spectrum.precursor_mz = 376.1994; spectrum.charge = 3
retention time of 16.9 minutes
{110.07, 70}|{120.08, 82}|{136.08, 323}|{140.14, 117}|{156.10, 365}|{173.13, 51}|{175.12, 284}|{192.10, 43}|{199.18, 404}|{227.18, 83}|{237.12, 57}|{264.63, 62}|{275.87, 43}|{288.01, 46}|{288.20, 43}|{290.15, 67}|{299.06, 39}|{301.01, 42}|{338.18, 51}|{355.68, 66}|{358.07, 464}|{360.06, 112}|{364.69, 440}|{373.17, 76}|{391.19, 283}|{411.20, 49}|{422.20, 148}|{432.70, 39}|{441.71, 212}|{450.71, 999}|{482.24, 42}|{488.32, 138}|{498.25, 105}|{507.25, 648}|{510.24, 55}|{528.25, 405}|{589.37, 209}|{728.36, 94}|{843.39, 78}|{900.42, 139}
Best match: ILGDK[+72.0211]HTDR (0.90)
PTMs: lactylation on K5
Calculated mass: 1125.5778 Da
Explained intensity: 67%
Peak identities:
H immonium	110.07
y1	175.12
a2	199.18
b2	227.18
y4²⁺	264.63
y2	290.15
internal K[+72.0211]H	338.18
y5-H2O²⁺	355.68
y5²⁺	364.69
internal GDK[+72.0211]	373.17
y3	391.19
y6²⁺	422.20
y7-H2O²⁺	441.71
y7²⁺	450.71
y8-H2O²⁺	498.25
y8²⁺	507.25
y4-H2O	510.24
y4	528.25
y5	728.36
y6	843.39
y7	900.42

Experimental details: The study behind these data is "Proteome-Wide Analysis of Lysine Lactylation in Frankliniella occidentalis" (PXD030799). Taxon: Frankliniella sp. BIOUG14947-G11. Recorded for this sample: material: whole insect; extract: anti-lactyllysine immunoaffinity enrichment. The sample was digested using trypsin. Note that the data were acquired on Q Exactive HF with HCD fragmentation.